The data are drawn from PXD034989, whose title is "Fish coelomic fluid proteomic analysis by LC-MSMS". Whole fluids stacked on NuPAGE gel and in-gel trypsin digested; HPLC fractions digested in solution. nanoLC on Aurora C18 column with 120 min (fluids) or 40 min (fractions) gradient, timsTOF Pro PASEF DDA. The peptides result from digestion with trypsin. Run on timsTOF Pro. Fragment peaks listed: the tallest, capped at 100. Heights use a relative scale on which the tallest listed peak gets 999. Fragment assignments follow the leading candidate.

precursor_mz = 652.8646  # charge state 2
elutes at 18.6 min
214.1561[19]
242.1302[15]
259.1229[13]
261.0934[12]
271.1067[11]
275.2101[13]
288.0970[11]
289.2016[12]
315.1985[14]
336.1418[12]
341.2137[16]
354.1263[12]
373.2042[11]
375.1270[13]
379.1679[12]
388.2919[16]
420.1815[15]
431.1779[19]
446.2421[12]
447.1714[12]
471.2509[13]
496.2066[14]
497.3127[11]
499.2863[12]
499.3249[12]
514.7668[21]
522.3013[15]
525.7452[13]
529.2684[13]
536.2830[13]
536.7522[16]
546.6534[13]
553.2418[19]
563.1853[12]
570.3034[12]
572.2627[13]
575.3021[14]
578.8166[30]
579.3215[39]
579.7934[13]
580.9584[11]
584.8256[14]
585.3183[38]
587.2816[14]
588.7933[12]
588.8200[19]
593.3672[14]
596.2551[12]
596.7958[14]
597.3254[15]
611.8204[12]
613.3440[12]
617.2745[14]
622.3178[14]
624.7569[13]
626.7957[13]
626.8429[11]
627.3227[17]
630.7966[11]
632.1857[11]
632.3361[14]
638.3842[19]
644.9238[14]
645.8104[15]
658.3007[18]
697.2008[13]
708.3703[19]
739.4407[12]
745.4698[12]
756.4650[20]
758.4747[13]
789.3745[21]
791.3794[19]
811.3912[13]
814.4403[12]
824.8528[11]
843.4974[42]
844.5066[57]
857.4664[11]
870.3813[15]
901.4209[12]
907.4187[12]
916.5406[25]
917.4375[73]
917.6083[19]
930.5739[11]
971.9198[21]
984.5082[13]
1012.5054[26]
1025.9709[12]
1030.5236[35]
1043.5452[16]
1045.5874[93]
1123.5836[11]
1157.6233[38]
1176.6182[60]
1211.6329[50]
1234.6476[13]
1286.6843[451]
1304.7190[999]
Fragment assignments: 1304.7190 is p, 1045.5874 is y9, 917.4375 is b8, 1176.6182 is y10, 1030.5236 is b9, 1012.5054 is b9-H2O, 916.5406 is y8, 789.3745 is b7, 588.8200 is y10++, 388.2919 is y3, 242.1302 is b2-H2O, 758.4747 is y6, 275.2101 is y2, 499.3249 is y4-NH3
Putative peptide: KMESALEQLKK, 85% / KMESALEQIKK, 5%
Leucine and isoleucine cannot be told apart here.
Modified residues: none
Elemental formula: C56H101N15O18S
Share of listed intensity explained: 44%
Cleavages seen: 7 of 10